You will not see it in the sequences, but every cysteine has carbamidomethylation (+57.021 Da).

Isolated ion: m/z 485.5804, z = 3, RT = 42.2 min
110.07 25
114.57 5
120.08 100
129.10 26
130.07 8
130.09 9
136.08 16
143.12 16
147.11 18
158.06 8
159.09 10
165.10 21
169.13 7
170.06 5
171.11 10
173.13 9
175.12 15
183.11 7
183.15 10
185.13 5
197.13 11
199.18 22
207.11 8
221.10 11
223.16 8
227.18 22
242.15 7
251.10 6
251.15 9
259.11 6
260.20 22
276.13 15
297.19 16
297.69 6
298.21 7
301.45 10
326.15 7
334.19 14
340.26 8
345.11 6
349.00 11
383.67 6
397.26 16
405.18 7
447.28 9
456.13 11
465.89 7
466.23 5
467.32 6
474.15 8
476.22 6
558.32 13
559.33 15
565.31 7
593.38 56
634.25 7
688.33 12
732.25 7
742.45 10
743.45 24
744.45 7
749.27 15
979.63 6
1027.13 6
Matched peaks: 110.07: immonium H | 120.08: immonium F | 129.10: y1-H2O | 130.09: y1-NH3 | 147.11: y1 | 259.11: b2-NH3 | 260.20: y2 | 276.13: b2 | 297.19: y5^2 | 334.19: int(PVH) | 397.26: y3 | 405.18: b3 | 447.28: int(LPVH) | 474.15: int(EDND) | 593.38: y5 | 634.25: b5 | 732.25: b6-NH3 | 749.27: b6
First choice: FQEDNDLPVHLK, confident
PTMs: none
Elemental formula: C65H99N17O21
Calculated monoisotopic mass: 1453.7201 Da
Backbone bonds with an ion: 8 of 11
Protein: Cytochrome c oxidase subunit 7A2, mitochondrial (cox7a2a, Q504B4)
Protein's organism: Danio rerio
Specificity: one end was not made by the enzyme
Order not fixed by the main ion series: F1-Q2, D4-N5, P8-V9

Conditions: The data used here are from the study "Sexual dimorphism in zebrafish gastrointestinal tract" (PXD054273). The sample material stems from Danio rerio. Conditions of this sample: material: gastrointestinal tract. The digest was prepared with trypsin. Run on Q Exactive HF, fragmented with HCD.